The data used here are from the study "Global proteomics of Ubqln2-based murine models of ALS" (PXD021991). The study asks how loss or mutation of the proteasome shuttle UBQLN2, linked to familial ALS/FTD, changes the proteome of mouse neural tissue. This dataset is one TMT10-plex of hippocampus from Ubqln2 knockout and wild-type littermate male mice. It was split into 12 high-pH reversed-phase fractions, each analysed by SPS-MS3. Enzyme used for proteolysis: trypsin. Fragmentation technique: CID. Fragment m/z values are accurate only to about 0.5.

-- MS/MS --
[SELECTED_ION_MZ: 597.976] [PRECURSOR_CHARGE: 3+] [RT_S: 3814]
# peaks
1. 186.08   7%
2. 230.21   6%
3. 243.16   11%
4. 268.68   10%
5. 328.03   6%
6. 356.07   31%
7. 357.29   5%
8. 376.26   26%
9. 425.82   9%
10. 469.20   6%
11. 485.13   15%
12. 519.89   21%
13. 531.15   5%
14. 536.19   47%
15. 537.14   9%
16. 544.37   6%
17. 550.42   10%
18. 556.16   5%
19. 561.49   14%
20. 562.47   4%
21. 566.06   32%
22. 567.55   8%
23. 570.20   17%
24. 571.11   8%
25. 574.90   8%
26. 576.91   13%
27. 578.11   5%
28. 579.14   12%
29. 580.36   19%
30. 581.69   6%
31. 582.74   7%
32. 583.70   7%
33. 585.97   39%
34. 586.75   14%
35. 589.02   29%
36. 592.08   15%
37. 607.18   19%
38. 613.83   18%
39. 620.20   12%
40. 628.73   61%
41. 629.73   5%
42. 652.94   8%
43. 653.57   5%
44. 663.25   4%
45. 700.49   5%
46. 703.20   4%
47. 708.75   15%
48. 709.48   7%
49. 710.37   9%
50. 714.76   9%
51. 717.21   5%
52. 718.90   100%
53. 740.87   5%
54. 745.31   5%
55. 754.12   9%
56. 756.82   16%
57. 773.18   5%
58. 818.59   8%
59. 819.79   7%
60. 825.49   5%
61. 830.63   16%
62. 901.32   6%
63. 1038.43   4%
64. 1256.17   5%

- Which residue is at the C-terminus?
  The residue is lysine (K).

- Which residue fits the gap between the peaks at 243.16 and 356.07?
  Measured gap 112.91 versus residue mass 113.08: a match to leucine or isoleucine (L/I).

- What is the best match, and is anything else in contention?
  NAGLPLSTTSNEAC[Carbamidomethyl]K[TMT6plex] [0.99]

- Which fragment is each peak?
  186.08: b2; 243.16: b3; 268.68: y2^2; 356.07: b4; 376.26: y1; 425.82: y5^2; 469.20: y6^2; 519.89: y7^2 or b11-H2O^2; 536.19: y2; 537.14: y2 13C; 566.06: b6; 570.20: y8^2; 592.08: parent-H2O^3; 607.18: y3; 613.83: y9^2; 628.73: b13^2; 708.75: b14^2; 718.90: y11^2; 754.12: b8

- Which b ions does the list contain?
  b2, b3, b4, b6, b8, b13 and b14.